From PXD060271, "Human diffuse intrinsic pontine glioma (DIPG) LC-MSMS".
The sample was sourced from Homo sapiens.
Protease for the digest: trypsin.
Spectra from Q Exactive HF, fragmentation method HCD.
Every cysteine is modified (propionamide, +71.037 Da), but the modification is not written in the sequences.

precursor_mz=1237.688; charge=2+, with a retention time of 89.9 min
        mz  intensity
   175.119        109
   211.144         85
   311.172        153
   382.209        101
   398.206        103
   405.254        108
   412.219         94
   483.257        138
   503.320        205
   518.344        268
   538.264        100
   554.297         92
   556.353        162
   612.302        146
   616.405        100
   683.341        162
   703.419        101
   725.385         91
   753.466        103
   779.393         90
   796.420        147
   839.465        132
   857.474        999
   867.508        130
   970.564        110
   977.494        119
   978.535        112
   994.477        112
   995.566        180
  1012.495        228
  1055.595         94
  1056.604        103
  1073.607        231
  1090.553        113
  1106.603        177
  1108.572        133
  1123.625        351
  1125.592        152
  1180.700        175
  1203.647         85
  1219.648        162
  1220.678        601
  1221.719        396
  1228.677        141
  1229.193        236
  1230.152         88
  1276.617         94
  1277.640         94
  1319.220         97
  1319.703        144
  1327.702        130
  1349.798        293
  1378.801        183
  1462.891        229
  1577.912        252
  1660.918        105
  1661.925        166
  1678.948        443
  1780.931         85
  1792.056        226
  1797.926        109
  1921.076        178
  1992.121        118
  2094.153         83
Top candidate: APVNTAELTDLLIQQNHIGSVIK, probability 0.99
Modifications: none
Formula: C109H184N30O35
Theoretical neutral mass: 2473.3540 Da
Matched intensity: 49%
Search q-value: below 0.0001
Protein: BRCA2 and CDKN1A-interacting protein (BCCIP, Q9P287)
Protein positions: 85-107
Residues whose order the peaks leave open: A1-N4, G19-K23
Peak assignments:
- 503.32: y5
- 616.41: y6
- 753.47: y7
- 867.51: y8
- 995.57: y9
- 1123.63: y10
- 1349.80: y12
- 1462.89: y13
- 1577.91: y14
- 1678.95: y15
- 1792.06: y16
- 1921.08: y17
- 1992.12: y18
- 382.21: b4
- 483.26: b5
- 554.30: b6
- 683.34: b7
- 796.42: b8
- 1012.50: b10
- 1125.59: b11
- 978.54: y9-NH3
- 1106.60: y10-NH3
- 1661.93: y15-NH3
- 779.39: b8-NH3
- 994.48: b10-H2O
- 1108.57: b11-NH3
- 1228.68: precursor-H2O++
- 1229.19: precursor-NH3++
- 311.17: internal-PVN
- 412.22: internal-PVNT
- 612.30: internal-PVNTAE